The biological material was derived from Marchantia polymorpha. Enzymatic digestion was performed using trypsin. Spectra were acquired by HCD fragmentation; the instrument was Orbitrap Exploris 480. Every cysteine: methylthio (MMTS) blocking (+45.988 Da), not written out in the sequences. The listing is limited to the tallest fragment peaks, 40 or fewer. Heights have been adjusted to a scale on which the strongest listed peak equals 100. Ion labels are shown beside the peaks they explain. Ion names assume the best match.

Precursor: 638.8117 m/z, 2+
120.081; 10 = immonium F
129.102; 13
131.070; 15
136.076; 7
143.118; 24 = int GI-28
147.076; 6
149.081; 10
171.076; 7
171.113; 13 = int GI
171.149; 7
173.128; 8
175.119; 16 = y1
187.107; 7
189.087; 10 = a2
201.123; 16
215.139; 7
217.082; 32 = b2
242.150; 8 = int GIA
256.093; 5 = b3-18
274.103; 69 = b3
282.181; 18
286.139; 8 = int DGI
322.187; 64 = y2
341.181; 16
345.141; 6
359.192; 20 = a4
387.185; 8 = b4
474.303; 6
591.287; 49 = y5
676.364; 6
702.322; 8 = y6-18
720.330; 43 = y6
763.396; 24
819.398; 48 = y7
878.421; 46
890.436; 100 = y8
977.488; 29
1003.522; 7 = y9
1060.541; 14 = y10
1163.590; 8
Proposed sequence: TDGIAVEGPDFR
ID confidence: very strong, 99%
PTMs: none
Calculated mass: 1275.6095 Da
Mass error: -0.5 ppm
Intensity explained: 68%
Bonds covered: 8 of 11
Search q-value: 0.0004
Measured neutral mass: 1275.609 Da